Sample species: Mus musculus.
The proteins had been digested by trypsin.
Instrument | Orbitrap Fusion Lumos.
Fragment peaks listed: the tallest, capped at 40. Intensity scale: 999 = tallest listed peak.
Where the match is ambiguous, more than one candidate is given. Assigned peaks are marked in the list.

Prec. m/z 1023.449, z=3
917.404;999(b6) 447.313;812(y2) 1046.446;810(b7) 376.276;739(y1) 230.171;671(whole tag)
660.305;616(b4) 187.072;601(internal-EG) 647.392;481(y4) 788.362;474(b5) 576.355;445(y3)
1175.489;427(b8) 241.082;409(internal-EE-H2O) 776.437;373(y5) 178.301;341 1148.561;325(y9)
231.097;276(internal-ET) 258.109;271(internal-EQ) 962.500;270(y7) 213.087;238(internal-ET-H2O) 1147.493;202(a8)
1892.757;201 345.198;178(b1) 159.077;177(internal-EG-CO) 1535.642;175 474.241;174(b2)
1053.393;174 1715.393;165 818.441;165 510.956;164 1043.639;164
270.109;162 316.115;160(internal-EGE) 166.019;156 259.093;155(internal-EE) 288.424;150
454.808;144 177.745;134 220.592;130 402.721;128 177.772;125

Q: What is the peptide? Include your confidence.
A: (tmt)-DEGEQEEEEGETEAEGEGEEAEAK(tmt)
How sure: secure
Close rivals: none

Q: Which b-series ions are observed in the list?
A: b1, b2, b4, b5, b6, b7 and b8.

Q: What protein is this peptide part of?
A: Neurofilament medium polypeptide (Nefm, P08553), residues 554 to 577.